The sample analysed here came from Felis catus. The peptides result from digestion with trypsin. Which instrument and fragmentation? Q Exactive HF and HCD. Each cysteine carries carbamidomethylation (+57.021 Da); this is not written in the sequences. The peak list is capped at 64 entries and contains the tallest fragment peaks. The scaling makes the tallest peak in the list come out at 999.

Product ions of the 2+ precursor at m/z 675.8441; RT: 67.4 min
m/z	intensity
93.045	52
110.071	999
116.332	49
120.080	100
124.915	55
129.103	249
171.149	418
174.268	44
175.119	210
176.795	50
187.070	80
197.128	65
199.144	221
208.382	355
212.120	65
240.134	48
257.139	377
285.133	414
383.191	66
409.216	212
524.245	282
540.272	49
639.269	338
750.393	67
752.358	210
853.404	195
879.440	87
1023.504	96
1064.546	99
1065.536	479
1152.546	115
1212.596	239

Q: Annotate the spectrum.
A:
175.119 y1
409.216 y3
524.245 y4
639.269 y5
752.358 y6
853.404 y7
1023.504 y9
1152.546 y10
199.144 b2
171.149 a2
120.080 imm F

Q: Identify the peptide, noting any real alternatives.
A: VVEGLTIN(deam)DFSR [secure]

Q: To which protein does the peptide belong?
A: Malate dehydrogenase, cytoplasmic (MDH1, Q7YRU4), residues 299 to 310.

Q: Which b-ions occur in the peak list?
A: b2.

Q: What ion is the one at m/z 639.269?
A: Peak at m/z 639.269, assigned y5: the last 5 residues (NDFSR), charge 1+.